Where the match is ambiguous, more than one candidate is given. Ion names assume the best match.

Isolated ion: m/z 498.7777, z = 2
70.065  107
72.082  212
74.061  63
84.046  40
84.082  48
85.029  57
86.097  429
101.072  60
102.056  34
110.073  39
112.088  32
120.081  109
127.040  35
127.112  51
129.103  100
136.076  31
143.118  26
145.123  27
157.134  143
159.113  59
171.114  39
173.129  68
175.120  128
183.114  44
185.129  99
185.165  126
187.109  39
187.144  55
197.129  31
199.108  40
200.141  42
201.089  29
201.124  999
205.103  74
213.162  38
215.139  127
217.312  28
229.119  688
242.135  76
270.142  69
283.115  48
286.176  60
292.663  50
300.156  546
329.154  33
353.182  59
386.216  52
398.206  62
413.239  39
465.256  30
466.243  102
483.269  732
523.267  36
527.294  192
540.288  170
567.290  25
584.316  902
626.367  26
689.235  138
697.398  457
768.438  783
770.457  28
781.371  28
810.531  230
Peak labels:
y1 +R	175.120
y3 +PN	386.216
y4 +P	483.269
y4++	242.135
y5 +T	584.316
y5++	292.663
y6 +I	697.398
y7 +A	768.438
b2 +DI	229.119
b3 +A	300.156
b4 +I	413.239
y4-H2O	465.256
y4-NH3	466.243
y5-NH3	567.290
a2	201.124
internal IA-CO	157.134
internal TP-CO	171.114
internal IA	185.129
internal IT-CO	187.144
internal IT-H2O	197.129
internal TP	199.108
internal IT	215.139
internal AIT	286.176
imm(P)	70.065
imm(T)	74.061
imm(L/I)	86.097
imm(R-NH3)	112.088
Match: DIAITPPNR
Match confidence: 0.99
Modified residues: none; Theoretical neutral mass: 995.5400 Da; Intensity explained: 73%; From protein: Histone deacetylase complex subunit SAP18 (SAP18, O00422); Position in protein: 134-142; Protein's organism: Homo sapiens; Precursor neutral mass: 995.541 Da

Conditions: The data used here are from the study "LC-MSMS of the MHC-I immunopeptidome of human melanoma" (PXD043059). In terms of species, the sample is from Homo sapiens. The sample: extract: MHC class I immunoprecipitated peptides. Was there a digestion step? No, the peptides were measured without protease treatment. The data come from orbitrap.